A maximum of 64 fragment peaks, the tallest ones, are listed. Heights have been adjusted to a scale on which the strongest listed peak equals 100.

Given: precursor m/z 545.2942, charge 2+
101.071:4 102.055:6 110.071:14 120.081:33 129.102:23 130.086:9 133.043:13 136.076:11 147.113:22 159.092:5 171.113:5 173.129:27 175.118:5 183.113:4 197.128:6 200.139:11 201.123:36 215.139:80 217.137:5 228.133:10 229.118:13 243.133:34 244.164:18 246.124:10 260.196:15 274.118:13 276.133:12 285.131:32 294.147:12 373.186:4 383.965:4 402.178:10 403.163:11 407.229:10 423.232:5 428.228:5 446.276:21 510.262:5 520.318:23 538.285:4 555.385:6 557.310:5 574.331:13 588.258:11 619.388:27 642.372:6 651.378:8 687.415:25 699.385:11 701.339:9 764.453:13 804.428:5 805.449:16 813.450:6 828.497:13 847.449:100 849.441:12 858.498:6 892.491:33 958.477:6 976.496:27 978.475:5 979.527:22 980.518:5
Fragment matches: 847.449 y6, 215.139 a2, 243.133 b2, 976.496 y7, 687.415 y5, 129.102 y1-H2O, 147.113 y1, 446.276 y3, 260.196 y2, 574.331 y4, 133.043 imm(C(cam)), 588.258 internal C(cam)LQW, 403.163 b3, 402.178 internal C(cam)LQ, 130.086 y1-NH3, 958.477 y7-H2O, 102.055 imm(E), 428.228 internal LQW, 557.310 y4-NH3, 159.092 imm(W), 101.071 imm(Q)
Suggested sequence: LEC(cam)LQWLK
How sure: near certain
Mods: carbamidomethylation on C3; Chemical formula: C50H80N12O13S; Precursor mass error: +4.6 ppm; Bond coverage: 7 of 7; Protein: Mucin-4 (MUC4, Q99102); Position in protein: 4559-4566; Observed mass: 1088.574 Da; Order not fixed by the main ion series: none

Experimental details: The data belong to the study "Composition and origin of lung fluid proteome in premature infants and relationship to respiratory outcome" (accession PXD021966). The sample originates from Homo sapiens. The sample: material: tracheal aspirate; clinical group: intubated premature infant with lung injury. Proteolysis: trypsin. The instrument in this experiment was Q Exactive; ions were fragmented by HCD.